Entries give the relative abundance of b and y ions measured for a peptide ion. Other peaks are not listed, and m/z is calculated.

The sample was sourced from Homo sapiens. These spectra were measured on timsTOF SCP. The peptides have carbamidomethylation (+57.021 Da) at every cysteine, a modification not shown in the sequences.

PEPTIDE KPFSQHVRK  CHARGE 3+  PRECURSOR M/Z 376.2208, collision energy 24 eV
mz:303.214 | y:487 | annotation:y2+ / mz:334.204 | y:45 | annotation:y5++ / mz:373.223 | y:442 | annotation:b3+ / mz:402.282 | y:467 | annotation:y3+
mz:451.254 | y:765 | annotation:y7++ / mz:490.775 | y:482 | annotation:b8++ / mz:499.780 | y:999 | annotation:y8++ / mz:539.341 | y:149 | annotation:y4+
mz:667.400 | y:209 | annotation:y5+ / mz:725.373 | y:308 | annotation:b6+ / mz:754.432 | y:736 | annotation:y6+ / mz:901.500 | y:373 | annotation:y7+

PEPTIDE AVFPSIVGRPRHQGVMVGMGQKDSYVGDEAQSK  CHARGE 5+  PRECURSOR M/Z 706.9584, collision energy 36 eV
mz:433.241 | y:999 | annotation:y4+ / mz:562.283 | y:514 | annotation:y5+ / mz:663.812 | y:678 | annotation:y12++ / mz:677.310 | y:442 | annotation:y6+
mz:723.410 | y:471 | annotation:b13++ / mz:734.332 | y:271 | annotation:y7+ / mz:833.400 | y:300 | annotation:y8+ / mz:899.917 | y:606 | annotation:y17++
mz:996.463 | y:635 | annotation:y9+ / mz:1083.495 | y:514 | annotation:y10+

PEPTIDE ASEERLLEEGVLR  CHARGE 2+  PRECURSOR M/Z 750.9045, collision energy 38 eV
mz:417.162 | y:999 | annotation:b4+ / mz:444.293 | y:810 | annotation:y4+ / mz:573.263 | y:588 | annotation:b5+ / mz:573.336 | y:555 | annotation:y5+
mz:702.378 | y:666 | annotation:y6+ / mz:799.431 | y:611 | annotation:b7+ / mz:815.462 | y:755 | annotation:y7+ / mz:1057.516 | y:633 | annotation:b9+

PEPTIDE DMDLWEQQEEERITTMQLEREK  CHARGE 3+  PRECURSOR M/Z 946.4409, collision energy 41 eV
mz:247.075 | y:333 | annotation:b2+ / mz:362.102 | y:999 | annotation:b3+ / mz:432.257 | y:265 | annotation:y3+ / mz:475.186 | y:286 | annotation:b4+
mz:517.769 | y:430 | annotation:y8++ / mz:561.299 | y:290 | annotation:y4+ / mz:624.834 | y:305 | annotation:y10++ / mz:661.265 | y:349 | annotation:b5+
mz:674.383 | y:184 | annotation:y5+ / mz:702.885 | y:305 | annotation:y11++ / mz:767.406 | y:420 | annotation:y12++ / mz:790.308 | y:237 | annotation:b6+
mz:795.330 | y:324 | annotation:b12++ / mz:802.442 | y:202 | annotation:y6+ / mz:831.928 | y:318 | annotation:y13++ / mz:896.449 | y:237 | annotation:y14++
mz:933.482 | y:252 | annotation:y7+ / mz:960.478 | y:355 | annotation:y15++ / mz:1024.507 | y:373 | annotation:y16++ / mz:1034.530 | y:212 | annotation:y8+
mz:1089.029 | y:436 | annotation:y17++ / mz:1135.578 | y:320 | annotation:y9+ / mz:1182.068 | y:286 | annotation:y18++ / mz:1238.610 | y:184 | annotation:y19++
mz:1296.124 | y:274 | annotation:y20++

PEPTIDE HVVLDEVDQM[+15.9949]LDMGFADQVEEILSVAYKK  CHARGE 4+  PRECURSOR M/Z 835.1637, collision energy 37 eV
mz:336.203 | y:672 | annotation:b3+ / mz:396.716 | y:613 | annotation:b7++ / mz:449.287 | y:957 | annotation:b4+ / mz:518.259 | y:781 | annotation:b9++
mz:564.314 | y:311 | annotation:b5+ / mz:591.777 | y:923 | annotation:b10++ / mz:693.357 | y:663 | annotation:b6+ / mz:792.425 | y:747 | annotation:b7+
mz:898.975 | y:999 | annotation:y16++ / mz:1035.510 | y:688 | annotation:b9+ / mz:1078.551 | y:604 | annotation:y19++ / mz:1152.068 | y:537 | annotation:y20++
mz:1265.577 | y:76 | annotation:b22++

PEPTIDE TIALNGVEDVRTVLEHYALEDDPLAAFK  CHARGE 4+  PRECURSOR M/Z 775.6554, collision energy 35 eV
mz:286.176 | y:949 | annotation:b3+ / mz:294.181 | y:919 | annotation:y2+ / mz:399.260 | y:908 | annotation:b4+ / mz:646.392 | y:999 | annotation:y6+
mz:761.419 | y:555 | annotation:y7+ / mz:876.446 | y:555 | annotation:y8+ / mz:1005.489 | y:999 | annotation:y9+ / mz:1118.573 | y:747 | annotation:y10+
mz:1216.111 | y:656 | annotation:y21++

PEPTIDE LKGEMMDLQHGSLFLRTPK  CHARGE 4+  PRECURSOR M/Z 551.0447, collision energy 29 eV
mz:242.186 | y:510 | annotation:b2+ / mz:345.213 | y:341 | annotation:y3+ / mz:403.183 | y:295 | annotation:b7++ / mz:428.250 | y:628 | annotation:b4+
mz:437.779 | y:42 | annotation:y7++ / mz:501.314 | y:392 | annotation:y4+ / mz:509.806 | y:409 | annotation:y9++ / mz:559.291 | y:308 | annotation:b5+
mz:578.335 | y:734 | annotation:y10++ / mz:592.284 | y:417 | annotation:b10++ / mz:614.398 | y:110 | annotation:y5+ / mz:642.365 | y:519 | annotation:y11++
mz:664.310 | y:185 | annotation:b12++ / mz:690.331 | y:337 | annotation:b6+ / mz:698.907 | y:485 | annotation:y12++ / mz:756.420 | y:999 | annotation:y13++
mz:761.467 | y:485 | annotation:y6+ / mz:805.358 | y:645 | annotation:b7+ / mz:821.940 | y:447 | annotation:y14++ / mz:874.551 | y:358 | annotation:y7+
mz:887.461 | y:299 | annotation:y15++ / mz:918.442 | y:236 | annotation:b8+ / mz:961.583 | y:105 | annotation:y8+ / mz:980.493 | y:333 | annotation:y17++
mz:1018.604 | y:261 | annotation:y9+ / mz:1155.663 | y:270 | annotation:y10+ / mz:1283.722 | y:89 | annotation:y11+ / mz:1396.806 | y:417 | annotation:y12+

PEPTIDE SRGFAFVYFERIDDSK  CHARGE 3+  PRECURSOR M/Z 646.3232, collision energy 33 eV
mz:448.230 | y:755 | annotation:b4+ / mz:464.199 | y:597 | annotation:y4+ / mz:505.251 | y:740 | annotation:y8++ / mz:519.267 | y:999 | annotation:b5+
mz:577.283 | y:611 | annotation:y5+ / mz:586.783 | y:870 | annotation:y9++ / mz:666.336 | y:733 | annotation:b6+ / mz:709.851 | y:568 | annotation:y11++
mz:737.385 | y:453 | annotation:b12++ / mz:765.404 | y:439 | annotation:b7+ / mz:794.899 | y:791 | annotation:b13++ / mz:847.415 | y:402 | annotation:y14++
mz:852.412 | y:704 | annotation:b14++ / mz:862.427 | y:331 | annotation:y7+ / mz:895.928 | y:733 | annotation:b15++ / mz:925.465 | y:719 | annotation:y15++
mz:1009.495 | y:410 | annotation:y8+ / mz:1271.627 | y:129 | annotation:y10+

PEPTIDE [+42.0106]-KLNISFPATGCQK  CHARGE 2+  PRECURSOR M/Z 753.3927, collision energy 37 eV
mz:398.240 | y:759 | annotation:b3+ / mz:511.324 | y:897 | annotation:b4+ / mz:598.356 | y:601 | annotation:b5+ / mz:908.429 | y:805 | annotation:y8+
mz:995.461 | y:999 | annotation:y9+

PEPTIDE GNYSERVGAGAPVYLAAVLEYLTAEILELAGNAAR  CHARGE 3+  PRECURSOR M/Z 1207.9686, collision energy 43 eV
mz:431.236 | y:929 | annotation:y4+ / mz:488.258 | y:957 | annotation:y5+ / mz:559.295 | y:985 | annotation:y6+ / mz:801.421 | y:746 | annotation:y8+
mz:803.405 | y:915 | annotation:b16++ / mz:838.923 | y:844 | annotation:b17++ / mz:914.505 | y:127 | annotation:y9+ / mz:1156.632 | y:999 | annotation:y11+

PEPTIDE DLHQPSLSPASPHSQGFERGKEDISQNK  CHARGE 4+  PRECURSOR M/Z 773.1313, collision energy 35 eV
mz:366.177 | y:577 | annotation:b3+ / mz:476.246 | y:472 | annotation:y4+ / mz:494.236 | y:534 | annotation:b4+ / mz:589.330 | y:490 | annotation:y5+
mz:678.321 | y:130 | annotation:b6+ / mz:754.379 | y:620 | annotation:y13++ / mz:791.405 | y:999 | annotation:b7+ / mz:861.924 | y:472 | annotation:y15++
mz:975.489 | y:348 | annotation:b9+ / mz:978.980 | y:633 | annotation:y17++ / mz:1298.641 | y:56 | annotation:y24++

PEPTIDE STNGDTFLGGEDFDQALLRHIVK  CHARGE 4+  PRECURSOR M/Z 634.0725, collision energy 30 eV
mz:475.178 | y:772 | annotation:b5+ / mz:539.348 | y:850 | annotation:y9++ / mz:576.226 | y:645 | annotation:b6+ / mz:596.862 | y:999 | annotation:y10++
mz:670.396 | y:411 | annotation:y11++ / mz:723.294 | y:298 | annotation:b7+ / mz:820.941 | y:800 | annotation:y14++ / mz:849.452 | y:978 | annotation:y15++
mz:905.994 | y:978 | annotation:y16++

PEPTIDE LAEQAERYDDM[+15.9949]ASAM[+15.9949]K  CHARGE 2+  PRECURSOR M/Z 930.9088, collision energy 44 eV
mz:314.171 | y:865 | annotation:b3+ / mz:442.230 | y:999 | annotation:b4+ / mz:642.309 | y:494 | annotation:b6+ / mz:670.290 | y:968 | annotation:y6+
mz:798.410 | y:865 | annotation:b7+ / mz:900.344 | y:546 | annotation:y8+ / mz:961.474 | y:690 | annotation:b8+ / mz:1076.501 | y:443 | annotation:b9+
mz:1191.528 | y:824 | annotation:b10+